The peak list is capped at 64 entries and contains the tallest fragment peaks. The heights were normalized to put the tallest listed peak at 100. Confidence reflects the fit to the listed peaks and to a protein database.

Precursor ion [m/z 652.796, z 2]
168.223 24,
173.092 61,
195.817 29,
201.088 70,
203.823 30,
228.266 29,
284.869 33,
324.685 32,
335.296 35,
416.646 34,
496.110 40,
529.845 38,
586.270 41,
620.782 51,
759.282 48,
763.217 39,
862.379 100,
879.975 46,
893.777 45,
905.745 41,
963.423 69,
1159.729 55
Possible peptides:
#1 AEELDNEEDLK, probability 0.60
Identified fragments:
- y7, 862.379
- b2, 201.088
- a2, 173.092

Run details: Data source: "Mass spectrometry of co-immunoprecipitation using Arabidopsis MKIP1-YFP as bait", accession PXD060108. Organism: Arabidopsis thaliana. Experimental condition: strain: Col-0; extract: anti-YFP co-immunoprecipitate. Proteolysis was carried out with trypsin. The experiment used Q Exactive as its mass spectrometer. Charge deconvolution was applied to those fragments whose charge was readable.